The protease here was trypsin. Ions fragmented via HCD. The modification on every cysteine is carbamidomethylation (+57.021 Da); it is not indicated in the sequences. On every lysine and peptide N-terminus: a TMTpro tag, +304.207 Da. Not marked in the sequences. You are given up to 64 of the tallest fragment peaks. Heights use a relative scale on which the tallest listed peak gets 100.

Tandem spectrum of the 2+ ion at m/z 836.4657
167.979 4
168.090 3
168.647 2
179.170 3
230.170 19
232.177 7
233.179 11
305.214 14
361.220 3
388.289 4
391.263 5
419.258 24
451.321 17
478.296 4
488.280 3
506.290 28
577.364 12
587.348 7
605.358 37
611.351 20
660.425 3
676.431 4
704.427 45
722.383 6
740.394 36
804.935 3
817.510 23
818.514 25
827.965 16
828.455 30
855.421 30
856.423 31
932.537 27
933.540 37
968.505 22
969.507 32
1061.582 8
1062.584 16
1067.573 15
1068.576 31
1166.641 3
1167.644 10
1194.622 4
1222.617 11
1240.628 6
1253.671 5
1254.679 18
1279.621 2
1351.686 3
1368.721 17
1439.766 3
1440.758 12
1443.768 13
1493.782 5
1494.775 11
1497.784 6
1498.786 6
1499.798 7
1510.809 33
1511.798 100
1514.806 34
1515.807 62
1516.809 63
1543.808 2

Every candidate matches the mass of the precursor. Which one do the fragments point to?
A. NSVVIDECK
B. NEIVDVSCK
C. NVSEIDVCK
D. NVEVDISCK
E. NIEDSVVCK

It's A: NSVVIDECK.

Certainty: confident
Fragment matches:
704.427 b4
605.358 b3
740.394 y3
856.423 y4 M+1
855.421 y4
506.290 b2
932.537 b6
419.258 b1
817.510 b5
968.505 y5
611.351 y2
451.321 y1
1067.573 y6
305.214 cleaved tag
577.364 a3
1061.582 b7
587.348 b3-H2O
722.383 y3-H2O
1253.671 y8
391.263 a1
478.296 a2
676.431 a4
488.280 b2-H2O
1166.641 y7